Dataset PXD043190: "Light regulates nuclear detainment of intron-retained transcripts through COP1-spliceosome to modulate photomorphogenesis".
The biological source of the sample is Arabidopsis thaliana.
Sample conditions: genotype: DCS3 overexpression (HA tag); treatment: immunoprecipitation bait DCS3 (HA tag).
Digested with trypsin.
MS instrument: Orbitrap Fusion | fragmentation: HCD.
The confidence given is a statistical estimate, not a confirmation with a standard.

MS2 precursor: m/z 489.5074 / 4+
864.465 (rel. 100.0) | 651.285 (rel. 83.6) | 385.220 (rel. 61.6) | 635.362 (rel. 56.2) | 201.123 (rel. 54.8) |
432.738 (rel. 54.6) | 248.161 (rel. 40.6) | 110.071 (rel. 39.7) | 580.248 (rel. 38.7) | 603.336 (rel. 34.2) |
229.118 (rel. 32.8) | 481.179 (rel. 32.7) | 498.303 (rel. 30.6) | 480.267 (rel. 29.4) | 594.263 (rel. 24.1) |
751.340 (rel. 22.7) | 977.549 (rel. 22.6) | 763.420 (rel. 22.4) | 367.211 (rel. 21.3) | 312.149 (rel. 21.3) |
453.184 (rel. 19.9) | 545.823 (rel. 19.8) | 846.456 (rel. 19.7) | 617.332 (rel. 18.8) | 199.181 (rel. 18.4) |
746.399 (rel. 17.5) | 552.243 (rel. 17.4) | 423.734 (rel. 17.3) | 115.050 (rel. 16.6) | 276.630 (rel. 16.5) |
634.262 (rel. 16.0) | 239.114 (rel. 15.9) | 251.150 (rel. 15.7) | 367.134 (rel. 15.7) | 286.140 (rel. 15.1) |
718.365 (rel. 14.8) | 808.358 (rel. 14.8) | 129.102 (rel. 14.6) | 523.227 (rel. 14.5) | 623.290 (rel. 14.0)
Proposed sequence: GGDNHVAVDLITQHIHTK
Confidence: near certain
Alternative assignments: none
PTMs: none
Chemical formula: C84H135N27O27
Precursor error: -0.8 ppm
Matched intensity: 82%
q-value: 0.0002
Order taken from the database: D3-H5, T17-K18
Fragment ions:
| m/z | ion |
|---|---|
| 110.071 | imm. H |
| 115.050 | b2 |
| 129.102 | y1-H2O |
| 201.123 | internal-DL-CO |
| 229.118 | internal-DL |
| 239.114 | internal-HT |
| 248.161 | y2 |
| 251.150 | internal-HI |
| 286.140 | internal-AVD |
| 367.134 | internal-DNH |
| 367.211 | y3-H2O |
| 385.220 | y3 |
| 423.734 | y7-H2O^2 |
| 432.738 | y7^2 |
| 453.184 | a5 |
| 481.179 | b5 |
| 498.303 | y4 |
| 545.823 | y9^2 |
| 580.248 | b6 |
| 603.336 | y10^2 |
| 623.290 | a7 |
| 634.262 | b7-NH3 |
| 635.362 | y5 |
| 651.285 | b7 |
| 746.399 | y6-NH3 |
| 763.420 | y6 |
| 846.456 | y7-H2O |
| 864.465 | y7 |
| 977.549 | y8 |